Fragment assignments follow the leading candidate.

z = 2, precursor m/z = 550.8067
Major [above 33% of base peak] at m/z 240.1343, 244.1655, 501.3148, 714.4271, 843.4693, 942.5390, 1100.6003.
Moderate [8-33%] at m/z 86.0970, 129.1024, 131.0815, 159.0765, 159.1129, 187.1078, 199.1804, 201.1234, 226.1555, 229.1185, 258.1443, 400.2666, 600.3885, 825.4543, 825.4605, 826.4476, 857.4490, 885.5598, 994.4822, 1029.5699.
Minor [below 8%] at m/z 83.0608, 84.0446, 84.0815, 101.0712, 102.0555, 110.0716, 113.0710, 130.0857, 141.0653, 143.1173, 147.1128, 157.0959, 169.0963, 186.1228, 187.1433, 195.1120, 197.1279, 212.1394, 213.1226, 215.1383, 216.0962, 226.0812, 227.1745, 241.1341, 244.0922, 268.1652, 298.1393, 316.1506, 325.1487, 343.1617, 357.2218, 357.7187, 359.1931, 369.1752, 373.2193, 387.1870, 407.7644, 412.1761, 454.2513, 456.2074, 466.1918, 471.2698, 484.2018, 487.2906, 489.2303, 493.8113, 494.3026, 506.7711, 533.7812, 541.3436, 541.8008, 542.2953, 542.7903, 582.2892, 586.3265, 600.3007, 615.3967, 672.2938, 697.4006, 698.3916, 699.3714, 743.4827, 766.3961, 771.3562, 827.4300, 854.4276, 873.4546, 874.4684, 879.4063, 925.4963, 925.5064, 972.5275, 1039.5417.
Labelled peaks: 147.1128 y1 +K, 244.1655 y2 +P, 400.2666 y3 +R, 501.3148 y4 +T, 600.3885 y5 +V, 714.4271 y6 +N, 357.7187 y6++, 843.4693 y7 +E, 942.5390 y8 +V, 1029.5699 y9 +S, 159.0765 b2 +AS, 258.1443 b3 +V, 387.1870 b4 +E, 600.3007 b6 +NV, 857.4490 b8 +TR, 129.1024 y1-H2O, 130.0857 y1-NH3, 226.1555 y2-H2O, 697.4006 y6-NH3, 825.4605 y7-H2O, 826.4476 y7-NH3, 925.5064 y8-NH3, 506.7711 y9-NH3++, 141.0653 b2-H2O, 240.1343 b3-H2O, 369.1752 b4-H2O, 484.2018 b5-NH3, 582.2892 b6-H2O, 131.0815 a2, 359.1931 a4, 541.8008 prec-H2O++, 542.2953 prec-NH3++, 1100.6003 prec, 159.1129 int(SV-CO), 169.0963 int(SV-H2O), 187.1078 int(SV), 201.1234 int(VT), 216.0962 int(EN-CO), 226.0812 int(EN-H2O), 229.1185 int(VE), 244.0922 int(EN), 298.1393 int(SVE-H2O), 316.1506 int(SVE), 325.1487 int(VEN-H2O), 343.1617 int(VEN), 357.2218 int(VTR), 471.2698 int(NVTR), 84.0446 immonium E-H2O, 84.0815 immonium K-NH3, 102.0555 immonium E
Top hit: ASVENVTRPK 0.99
Formula: C46H81N15O16 | Precursor mass error: +0.3 ppm | Share of listed intensity explained: 81% | Bond coverage: 9 of 9 | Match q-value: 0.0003 | Order not shown by the fragments: none

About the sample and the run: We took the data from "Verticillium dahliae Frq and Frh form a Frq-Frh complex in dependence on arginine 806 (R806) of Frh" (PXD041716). The analysed material came from Verticillium dahliae JR2. Sample details: strain: JR2; material: mycelium; medium: simulated xylem medium; time: 2 days; extract: GFP pull-down eluate. The protein sample was treated with trypsin for digestion. Acquired on Q Exactive HF. Processing: isotope clusters collapsed and converted to charge 1; other peaks left as measured.